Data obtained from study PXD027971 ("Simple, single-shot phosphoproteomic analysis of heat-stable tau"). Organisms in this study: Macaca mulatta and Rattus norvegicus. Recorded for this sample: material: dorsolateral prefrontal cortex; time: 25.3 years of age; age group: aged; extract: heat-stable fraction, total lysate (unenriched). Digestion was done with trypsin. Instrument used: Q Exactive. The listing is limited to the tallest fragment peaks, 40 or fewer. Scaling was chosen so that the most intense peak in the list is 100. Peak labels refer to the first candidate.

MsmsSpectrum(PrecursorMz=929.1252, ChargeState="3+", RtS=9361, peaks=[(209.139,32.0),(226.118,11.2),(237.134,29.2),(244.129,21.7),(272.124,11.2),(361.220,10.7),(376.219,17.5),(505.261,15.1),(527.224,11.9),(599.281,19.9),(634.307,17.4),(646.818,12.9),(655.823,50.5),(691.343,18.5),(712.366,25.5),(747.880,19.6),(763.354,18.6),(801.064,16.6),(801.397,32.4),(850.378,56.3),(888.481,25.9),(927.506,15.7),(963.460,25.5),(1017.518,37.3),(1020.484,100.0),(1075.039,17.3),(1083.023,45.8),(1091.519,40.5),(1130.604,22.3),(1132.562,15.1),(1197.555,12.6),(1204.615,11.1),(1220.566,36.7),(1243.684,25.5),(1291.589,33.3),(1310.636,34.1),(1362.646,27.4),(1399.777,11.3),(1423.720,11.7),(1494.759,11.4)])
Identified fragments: 244.129 is y4-H2O^2+, 272.124 is AAE internal, 376.219 is y3, 505.261 is y4, 599.281 is b11^2+, 634.307 is y5, 646.818 is b12-H2O^2+, 655.823 is b12^2+, 712.366 is b13^2+, 747.880 is b14^2+, 763.354 is y6, 850.378 is y7, 963.460 is y8, 1020.484 is y9, 1091.519 is y10, 1197.555 is b11, 1220.566 is y11, 1291.589 is y12, 1310.636 is b12, 1362.646 is y13, 1423.720 is b13, 1494.759 is b14
Candidates:
1. VDKHPDSTTLCLIAAEAGLSEEETQK, probability 0.99
Error: +1.8 ppm; Intensity explained: 61%; Backbone bonds with an ion: 13 of 25; Precursor neutral mass: 2784.354 Da